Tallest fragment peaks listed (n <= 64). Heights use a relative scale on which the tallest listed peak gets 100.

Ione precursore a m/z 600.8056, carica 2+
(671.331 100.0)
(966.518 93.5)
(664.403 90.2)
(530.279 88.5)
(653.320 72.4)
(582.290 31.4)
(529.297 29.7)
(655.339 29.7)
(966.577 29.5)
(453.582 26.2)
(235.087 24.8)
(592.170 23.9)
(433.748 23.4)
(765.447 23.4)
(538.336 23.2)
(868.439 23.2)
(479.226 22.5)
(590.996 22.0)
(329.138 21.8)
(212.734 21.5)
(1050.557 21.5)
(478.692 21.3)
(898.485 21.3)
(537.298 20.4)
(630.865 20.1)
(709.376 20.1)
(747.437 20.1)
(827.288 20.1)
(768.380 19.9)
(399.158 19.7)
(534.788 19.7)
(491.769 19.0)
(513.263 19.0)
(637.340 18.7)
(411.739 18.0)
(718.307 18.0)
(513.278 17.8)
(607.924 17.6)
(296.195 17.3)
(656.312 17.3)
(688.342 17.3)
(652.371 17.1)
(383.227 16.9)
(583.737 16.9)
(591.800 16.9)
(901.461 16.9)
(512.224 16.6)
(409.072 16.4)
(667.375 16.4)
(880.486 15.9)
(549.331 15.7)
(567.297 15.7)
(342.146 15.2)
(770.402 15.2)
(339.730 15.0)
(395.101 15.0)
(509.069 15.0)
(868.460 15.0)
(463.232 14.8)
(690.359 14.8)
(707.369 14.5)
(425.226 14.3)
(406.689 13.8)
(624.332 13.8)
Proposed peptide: SNTPISAPVVTN(deam) - 0.65
Observed mass: 1199.597 Da
Peak assignments: 235.087 is y2, 296.195 is internal PVV, 513.263 is b5, 530.279 is y5, 582.290 is b6-H2O, 591.800 is parent-H2O++, 653.320 is b7-H2O, 671.331 is b7, 688.342 is y7, 768.380 is b8, 898.485 is y9, 966.518 is b10

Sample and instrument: Digestion enzyme: trypsin. Acquisition details: instrument timsTOF Pro, fragmentation CID.